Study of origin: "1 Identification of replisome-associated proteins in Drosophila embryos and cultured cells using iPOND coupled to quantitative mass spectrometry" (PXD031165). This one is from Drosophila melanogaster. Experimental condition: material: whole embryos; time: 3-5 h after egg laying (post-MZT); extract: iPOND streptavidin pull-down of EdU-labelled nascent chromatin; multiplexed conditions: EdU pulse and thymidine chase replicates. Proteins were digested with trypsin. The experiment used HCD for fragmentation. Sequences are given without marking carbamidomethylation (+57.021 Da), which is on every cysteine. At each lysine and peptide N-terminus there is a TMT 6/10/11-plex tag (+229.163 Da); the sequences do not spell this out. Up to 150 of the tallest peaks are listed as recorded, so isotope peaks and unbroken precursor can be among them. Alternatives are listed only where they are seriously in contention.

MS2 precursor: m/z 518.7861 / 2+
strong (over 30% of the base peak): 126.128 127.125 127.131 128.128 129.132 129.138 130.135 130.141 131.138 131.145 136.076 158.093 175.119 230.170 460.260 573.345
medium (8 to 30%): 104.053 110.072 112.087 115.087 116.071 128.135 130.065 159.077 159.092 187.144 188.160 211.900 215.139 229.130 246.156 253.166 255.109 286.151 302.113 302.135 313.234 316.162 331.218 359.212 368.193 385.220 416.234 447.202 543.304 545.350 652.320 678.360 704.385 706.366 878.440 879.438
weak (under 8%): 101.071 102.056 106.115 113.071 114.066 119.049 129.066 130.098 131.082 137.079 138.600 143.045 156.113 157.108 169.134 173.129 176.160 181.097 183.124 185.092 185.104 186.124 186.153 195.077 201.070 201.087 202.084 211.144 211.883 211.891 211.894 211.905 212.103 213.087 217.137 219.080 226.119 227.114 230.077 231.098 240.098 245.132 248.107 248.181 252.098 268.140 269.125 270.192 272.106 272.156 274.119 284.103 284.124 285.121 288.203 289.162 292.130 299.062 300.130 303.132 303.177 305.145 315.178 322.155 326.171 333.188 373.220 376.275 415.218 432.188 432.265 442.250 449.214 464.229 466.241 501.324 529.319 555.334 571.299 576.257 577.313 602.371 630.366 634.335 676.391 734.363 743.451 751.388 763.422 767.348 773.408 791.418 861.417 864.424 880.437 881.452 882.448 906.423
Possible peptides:
#1 ETIMSAR - very high, 99%
Modified residues: only the fixed ones; Monoisotopic mass: 1035.5586 Da; Matched intensity: 60%; Bond coverage: 6 of 6; Organism: Drosophila melanogaster; Precursor neutral mass: 1035.558 Da; Stretches of unproven order: none
Ions assigned: 102.056 imm E, 104.053 imm M, 112.087 imm R-17, 126.128 reporter ion, 127.125 reporter ion, 127.131 reporter ion, 128.128 reporter ion, 128.135 reporter ion, 129.132 reporter ion, 129.138 reporter ion, 130.135 reporter ion, 130.141 reporter ion, 131.138 reporter ion, 131.145 reporter ion, 157.108 y1-18, 158.093 y1-17, 175.119 y1, 229.130 y2-17, 230.170 tag ion, 246.156 y2, 289.162 y5^2, 315.178 y3-18, 316.162 y3-17, 331.218 a1, 333.188 y3, 359.212 b1, 432.265 a2, 442.250 b2-18, 447.202 y4-17, 460.260 b2, 464.229 y4, 545.350 a3, 555.334 b3-18, 573.345 b3, 577.313 y5, 676.391 a4, 678.360 y6, 704.385 b4, 763.422 a5, 773.408 b5-18, 791.418 b5